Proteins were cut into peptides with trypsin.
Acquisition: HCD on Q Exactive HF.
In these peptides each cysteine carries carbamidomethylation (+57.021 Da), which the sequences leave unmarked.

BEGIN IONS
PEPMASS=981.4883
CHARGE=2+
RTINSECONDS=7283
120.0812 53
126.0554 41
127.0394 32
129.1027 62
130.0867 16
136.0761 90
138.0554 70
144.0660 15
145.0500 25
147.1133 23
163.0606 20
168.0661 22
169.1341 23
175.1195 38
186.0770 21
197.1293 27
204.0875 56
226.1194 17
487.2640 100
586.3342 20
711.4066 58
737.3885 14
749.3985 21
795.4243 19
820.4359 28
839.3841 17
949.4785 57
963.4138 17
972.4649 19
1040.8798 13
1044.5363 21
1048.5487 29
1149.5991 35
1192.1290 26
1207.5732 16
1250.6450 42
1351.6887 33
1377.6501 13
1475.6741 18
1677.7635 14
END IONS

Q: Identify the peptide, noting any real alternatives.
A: FAGGDYTTTVEAYVPASGR - 0.90

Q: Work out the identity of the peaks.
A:
- 175.12: y1 +R
- 487.26: y5
- 586.33: y6 +V
- 749.40: y7 +Y
- 820.44: y8 +A
- 949.48: y9 +E
- 1048.55: y10 +V
- 1149.60: y11 +T
- 1250.65: y12 +T
- 1351.69: y13 +T
- 1475.67: b14
- 972.46: prec-H2O^2
- 169.13: int VP-CO
- 197.13: int VP
- 120.08: Imm-F
- 136.08: Imm-Y

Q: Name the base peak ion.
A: The peak at m/z 487.2640 is assigned to y5, which represents the last 5 residues (PASGR), charge 1+.

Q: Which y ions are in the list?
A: y1, y5, y6, y7, y8, y9, y10, y11, y12 and y13.

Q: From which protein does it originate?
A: Bifunctional glutamate/proline--tRNA ligase (A0A8R2HP68), residues 1241 to 1259; it is shared, with other genes numbering 1.